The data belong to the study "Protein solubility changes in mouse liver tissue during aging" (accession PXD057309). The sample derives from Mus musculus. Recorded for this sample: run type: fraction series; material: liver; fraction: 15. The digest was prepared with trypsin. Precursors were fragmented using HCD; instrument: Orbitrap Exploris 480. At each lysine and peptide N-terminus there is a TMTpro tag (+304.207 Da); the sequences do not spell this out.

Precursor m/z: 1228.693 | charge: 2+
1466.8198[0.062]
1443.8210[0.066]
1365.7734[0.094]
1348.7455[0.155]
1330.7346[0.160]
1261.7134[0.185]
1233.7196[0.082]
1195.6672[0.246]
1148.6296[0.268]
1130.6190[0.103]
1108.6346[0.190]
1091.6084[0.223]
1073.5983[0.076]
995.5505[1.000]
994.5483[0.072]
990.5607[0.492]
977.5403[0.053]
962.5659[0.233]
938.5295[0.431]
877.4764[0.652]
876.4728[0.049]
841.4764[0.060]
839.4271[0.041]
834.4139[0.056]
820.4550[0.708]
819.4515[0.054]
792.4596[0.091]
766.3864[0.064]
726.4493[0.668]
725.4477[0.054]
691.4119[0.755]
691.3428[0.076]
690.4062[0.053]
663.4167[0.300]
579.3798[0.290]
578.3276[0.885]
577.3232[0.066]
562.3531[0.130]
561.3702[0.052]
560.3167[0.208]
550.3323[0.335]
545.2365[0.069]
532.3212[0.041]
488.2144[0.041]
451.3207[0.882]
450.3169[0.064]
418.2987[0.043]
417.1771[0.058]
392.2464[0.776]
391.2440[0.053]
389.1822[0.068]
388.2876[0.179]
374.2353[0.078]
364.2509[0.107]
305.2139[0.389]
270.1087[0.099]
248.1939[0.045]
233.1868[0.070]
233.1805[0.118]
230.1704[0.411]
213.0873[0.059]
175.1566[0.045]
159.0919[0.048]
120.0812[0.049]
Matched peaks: y1 +K = 451.3207, y2 +Q = 579.3798, y3 +F = 726.4493, y4 +D = 841.4764, y5 +P = 938.5295, y6 +G = 995.5505, y7 +I = 1108.6346, y8 +S = 1195.6672, y10 +GL = 1365.7734, y11 +T = 1466.8198, b1 +S = 392.2464, b2 +W = 578.3276, b3 +I = 691.4119, b4 +E = 820.4550, b5 +G = 877.4764, b6 +L = 990.5607, b7 +T = 1091.6084, b8 +G = 1148.6296, b9 +L = 1261.7134, b10 +S = 1348.7455, y2-H2O = 561.3702, y2-NH3 = 562.3531, y6-H2O = 977.5403, b2-H2O = 560.3167, b7-H2O = 1073.5983, b8-H2O = 1130.6190, b10-H2O = 1330.7346, b11-H2O = 1443.8210, a1 = 364.2509, a2 = 550.3323, a3 = 663.4167, a4 = 792.4596, a6 = 962.5659, a9 = 1233.7196, int(PD) = 213.0873, int(GPD) = 270.1087, int(GPDF) = 417.1771, int(PDFQ) = 488.2144, imm(F) = 120.0812, imm(W) = 159.0919, intact tag = 305.2139
Suggested sequence: SWIEGLTGLSIGPDFQK
Assignment confidence: 99%
Not ruled out: none
Chemical formula: C101[13C]14H180N22[15N]4O32; Cleavages seen: 16 of 16; Order not shown by the fragments: none